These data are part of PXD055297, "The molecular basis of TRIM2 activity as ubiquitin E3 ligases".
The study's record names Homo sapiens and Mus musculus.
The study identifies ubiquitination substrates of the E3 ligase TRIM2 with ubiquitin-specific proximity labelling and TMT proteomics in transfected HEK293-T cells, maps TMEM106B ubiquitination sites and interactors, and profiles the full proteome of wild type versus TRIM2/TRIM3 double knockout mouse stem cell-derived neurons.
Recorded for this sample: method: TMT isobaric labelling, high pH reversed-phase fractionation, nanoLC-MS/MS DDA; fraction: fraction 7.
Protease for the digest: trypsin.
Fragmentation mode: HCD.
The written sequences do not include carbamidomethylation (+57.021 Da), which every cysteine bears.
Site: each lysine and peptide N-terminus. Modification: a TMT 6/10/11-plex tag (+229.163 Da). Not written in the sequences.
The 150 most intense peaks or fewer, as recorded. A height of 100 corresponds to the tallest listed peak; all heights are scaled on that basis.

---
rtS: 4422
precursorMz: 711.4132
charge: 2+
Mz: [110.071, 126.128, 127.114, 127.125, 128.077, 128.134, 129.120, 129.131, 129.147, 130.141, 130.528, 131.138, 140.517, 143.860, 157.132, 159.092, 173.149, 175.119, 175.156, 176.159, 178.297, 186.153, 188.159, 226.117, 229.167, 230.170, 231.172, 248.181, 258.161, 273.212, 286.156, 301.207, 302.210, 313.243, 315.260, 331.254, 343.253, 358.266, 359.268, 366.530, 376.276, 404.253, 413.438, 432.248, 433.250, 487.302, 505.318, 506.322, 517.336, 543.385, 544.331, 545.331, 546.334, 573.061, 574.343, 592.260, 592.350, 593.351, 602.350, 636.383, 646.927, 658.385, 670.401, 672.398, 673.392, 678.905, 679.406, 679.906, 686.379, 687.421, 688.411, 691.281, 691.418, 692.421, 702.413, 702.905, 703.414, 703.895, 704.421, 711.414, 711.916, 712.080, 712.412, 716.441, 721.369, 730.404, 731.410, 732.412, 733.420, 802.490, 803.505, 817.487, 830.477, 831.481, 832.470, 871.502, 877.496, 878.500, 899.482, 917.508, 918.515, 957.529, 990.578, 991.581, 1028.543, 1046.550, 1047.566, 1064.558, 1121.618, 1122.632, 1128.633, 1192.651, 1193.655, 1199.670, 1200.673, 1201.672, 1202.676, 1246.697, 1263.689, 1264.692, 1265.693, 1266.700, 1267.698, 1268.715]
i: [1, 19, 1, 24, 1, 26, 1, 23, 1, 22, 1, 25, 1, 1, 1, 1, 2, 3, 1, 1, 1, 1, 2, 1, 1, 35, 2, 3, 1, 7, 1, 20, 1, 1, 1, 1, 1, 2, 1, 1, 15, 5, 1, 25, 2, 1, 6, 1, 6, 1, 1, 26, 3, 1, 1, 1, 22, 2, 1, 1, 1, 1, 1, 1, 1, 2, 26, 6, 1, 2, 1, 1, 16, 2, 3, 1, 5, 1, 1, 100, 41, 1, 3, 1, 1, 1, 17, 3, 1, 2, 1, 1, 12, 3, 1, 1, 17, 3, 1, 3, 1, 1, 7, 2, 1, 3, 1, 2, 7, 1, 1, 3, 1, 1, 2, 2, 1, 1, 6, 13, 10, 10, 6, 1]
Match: AMLWVSEK (very high, 99%)
PTMs: only the fixed ones; Theoretical neutral mass: 1420.8154 Da; Precursor mass error: -2.5 ppm; Explained intensity: 79%; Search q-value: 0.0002; Protein match: ATP-dependent 6-phosphofructokinase, liver type (Pfkl, P12382); Protein positions: 682-689; Precursor neutral mass: 1420.812 Da; Residues whose order the peaks leave open: none
Ions assigned:
126.13	reporter
127.13	reporter
128.13	reporter
129.13	reporter
130.14	reporter
131.14	reporter
159.09	immonium W
230.17	tag ion
231.17	tag ion isotope
258.16	int(WV-CO)
273.21	a1
286.16	int(WV)
301.21	b1
302.21	b1 isotope
358.27	y1-H2O
359.27	y1-H2O isotope
376.28	y1
404.25	a2
432.25	b2
433.25	b2 isotope
487.30	y2-H2O
505.32	y2
506.32	y2 isotope
517.34	a3
545.33	b3
546.33	b3 isotope
574.34	y3-H2O
592.35	y3
593.35	y3 isotope
691.42	y4
692.42	y4 isotope
702.41	p-H2O++
702.91	p-NH3++
703.41	a4
704.42	a4 isotope
711.41	p++
711.92	p++ isotope
712.41	p++ 2nd isotope
731.41	b4
732.41	b4 isotope
733.42	b4 2nd isotope
830.48	b5
831.48	b5 isotope
877.50	y5
878.50	y5 isotope
917.51	b6
918.52	b6 isotope
990.58	y6
991.58	y6 isotope
1028.54	b7-H2O
1046.55	b7
1121.62	y7